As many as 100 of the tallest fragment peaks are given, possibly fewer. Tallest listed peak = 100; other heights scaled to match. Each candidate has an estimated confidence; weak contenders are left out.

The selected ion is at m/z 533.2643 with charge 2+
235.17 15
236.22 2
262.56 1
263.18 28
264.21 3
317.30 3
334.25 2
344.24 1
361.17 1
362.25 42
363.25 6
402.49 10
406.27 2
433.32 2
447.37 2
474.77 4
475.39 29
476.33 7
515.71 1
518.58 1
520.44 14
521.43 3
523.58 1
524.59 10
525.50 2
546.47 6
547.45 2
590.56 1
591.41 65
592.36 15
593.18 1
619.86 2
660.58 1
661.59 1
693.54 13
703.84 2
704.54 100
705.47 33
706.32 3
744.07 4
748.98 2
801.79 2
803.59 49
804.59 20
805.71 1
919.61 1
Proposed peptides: {"DFVIANDGSK": "very high"}
Elemental formula: C46H72N12O17
Observed mass: 1064.514 Da
Residues the ladder does not order: D1-F2, N6-K10
Fragment assignments:
| m/z | ion |
|---|---|
| 520.44 | y5 |
| 591.41 | y6 |
| 704.54 | y7 |
| 803.59 | y8 |
| 402.49 | y8^2+ |
| 263.18 | b2 |
| 362.25 | b3 |
| 475.39 | b4 |
| 546.47 | b5 |
| 235.17 | a2 |
| 447.37 | a4 |
| 524.59 | p-H2O^2+ |
| 363.25 | b3 isotope |
| 476.33 | b4 isotope |
| 521.43 | y5 isotope |
| 547.45 | b5 isotope |
| 592.36 | y6 isotope |
| 705.47 | y7 isotope |
| 804.59 | y8 isotope |

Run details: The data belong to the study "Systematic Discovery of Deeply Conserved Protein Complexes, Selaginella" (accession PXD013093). Sample origin: Selaginella moellendorffii. Recorded for this sample: run type: fraction series; material: green tissue; extract: native protein extract, size exclusion chromatography; fraction: SEC fraction 23. Protease used: trypsin. Instrument: Orbitrap Fusion Lumos. The fragment scans are low resolution (about ±0.5 m/z).